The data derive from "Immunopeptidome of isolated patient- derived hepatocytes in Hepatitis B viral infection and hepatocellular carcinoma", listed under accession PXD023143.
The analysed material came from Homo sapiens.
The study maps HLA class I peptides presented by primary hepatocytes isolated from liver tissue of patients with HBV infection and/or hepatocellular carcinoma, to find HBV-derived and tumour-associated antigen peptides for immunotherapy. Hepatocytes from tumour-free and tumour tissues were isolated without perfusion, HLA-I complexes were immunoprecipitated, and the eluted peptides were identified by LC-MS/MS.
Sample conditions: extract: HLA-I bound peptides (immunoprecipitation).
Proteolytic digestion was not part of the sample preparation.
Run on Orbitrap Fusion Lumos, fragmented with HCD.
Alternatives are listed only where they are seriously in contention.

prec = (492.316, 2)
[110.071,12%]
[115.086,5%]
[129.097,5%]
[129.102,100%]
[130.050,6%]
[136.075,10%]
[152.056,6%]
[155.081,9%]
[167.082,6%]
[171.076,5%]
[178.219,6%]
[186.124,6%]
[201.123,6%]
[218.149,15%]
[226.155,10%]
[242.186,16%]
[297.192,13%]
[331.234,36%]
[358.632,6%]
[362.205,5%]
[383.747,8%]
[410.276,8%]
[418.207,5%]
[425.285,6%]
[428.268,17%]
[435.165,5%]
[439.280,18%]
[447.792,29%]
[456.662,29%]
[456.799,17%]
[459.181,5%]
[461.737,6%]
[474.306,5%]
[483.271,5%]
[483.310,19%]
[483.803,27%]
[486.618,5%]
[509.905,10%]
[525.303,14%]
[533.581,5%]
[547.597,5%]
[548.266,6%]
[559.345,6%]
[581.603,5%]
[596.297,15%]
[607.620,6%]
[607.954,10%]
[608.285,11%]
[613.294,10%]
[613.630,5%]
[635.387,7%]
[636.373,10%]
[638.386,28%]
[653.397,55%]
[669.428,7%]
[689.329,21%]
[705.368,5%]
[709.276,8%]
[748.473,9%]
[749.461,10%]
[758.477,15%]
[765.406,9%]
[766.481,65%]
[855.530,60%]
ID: KPAKIDLKA [possible] / KPAKLDLKA [possible]
Peak identities under the best match: y2-17 = 201.123, y2 = 218.149, b2 = 226.155, int(KI) = 242.186, b3 = 297.192, y3 = 331.234, b7^2+ = 383.747, int(PAKI) = 410.276, b4 = 425.285, y8^2+ = 428.268, b8-17^2+ = 439.280, b8^2+ = 447.792, precursor-18^2+ = 483.310, precursor-17^2+ = 483.803, int(PAKID) = 525.303, y5 = 559.345, b6-18 = 635.387, b6-17 = 636.373, int(PAKIDL) = 638.386, b6 = 653.397, y6-18 = 669.428, b7-18 = 748.473, b7-17 = 749.461, y7 = 758.477, b7 = 766.481, y8 = 855.530